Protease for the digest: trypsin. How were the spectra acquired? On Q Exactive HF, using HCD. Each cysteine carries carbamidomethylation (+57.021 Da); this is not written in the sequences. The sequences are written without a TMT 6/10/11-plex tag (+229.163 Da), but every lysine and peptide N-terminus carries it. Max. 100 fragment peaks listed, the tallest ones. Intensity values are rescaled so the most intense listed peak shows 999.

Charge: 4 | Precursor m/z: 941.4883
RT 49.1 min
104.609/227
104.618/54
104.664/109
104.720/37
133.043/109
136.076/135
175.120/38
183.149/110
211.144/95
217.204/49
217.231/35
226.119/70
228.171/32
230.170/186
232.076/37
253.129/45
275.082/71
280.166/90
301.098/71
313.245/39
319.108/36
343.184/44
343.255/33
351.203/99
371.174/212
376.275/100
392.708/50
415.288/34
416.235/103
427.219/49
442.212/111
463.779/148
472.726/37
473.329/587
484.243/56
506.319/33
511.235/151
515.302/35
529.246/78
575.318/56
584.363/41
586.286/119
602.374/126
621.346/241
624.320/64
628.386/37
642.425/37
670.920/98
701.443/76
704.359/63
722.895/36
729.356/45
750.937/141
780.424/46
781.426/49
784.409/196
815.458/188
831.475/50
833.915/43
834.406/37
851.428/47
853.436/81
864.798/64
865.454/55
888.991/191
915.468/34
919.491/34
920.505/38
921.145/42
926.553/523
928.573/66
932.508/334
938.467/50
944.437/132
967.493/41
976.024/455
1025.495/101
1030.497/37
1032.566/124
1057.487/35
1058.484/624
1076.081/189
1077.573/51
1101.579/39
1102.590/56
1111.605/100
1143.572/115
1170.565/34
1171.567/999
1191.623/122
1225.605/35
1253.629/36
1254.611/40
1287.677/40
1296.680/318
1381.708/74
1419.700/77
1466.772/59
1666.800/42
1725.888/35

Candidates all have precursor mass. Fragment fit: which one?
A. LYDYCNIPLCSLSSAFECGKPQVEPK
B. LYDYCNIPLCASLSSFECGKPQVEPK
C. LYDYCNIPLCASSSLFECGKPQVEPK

LYDYCNIPLCASLSSFECGKPQVEPK, option B.

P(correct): 0.99
Peak identities:
133.043	imm. C(cam)
136.076	imm. Y
183.149	internal IP-CO
211.144	internal IP
226.119	internal PQ
230.170	whole tag
232.076	internal CA
275.082	internal CN
301.098	internal CAS-H2O
319.108	internal CAS
343.255	b1
371.174	internal PLC
376.275	y1
415.288	internal GK
442.212	internal PLCA
463.779	y6++
473.329	y2
506.319	b2
529.246	internal PLCAS
575.318	internal CGK
584.363	y3-H2O
602.374	y3
621.346	b3
670.920	y8++
701.443	y4
704.359	internal ECGK
750.937	y9++
784.409	b4
815.458	y10++
864.798	y19+++
888.991	y11++
926.553	y6
932.508	y12++
944.437	b5
976.024	y13++
1032.566	y14++
1058.484	b6
1076.081	y15++
1102.590	y16-H2O++
1111.605	y16++
1143.572	a7
1171.567	b7
1191.623	y17++
1287.677	y19-H2O++
1296.680	y19++
1381.708	b9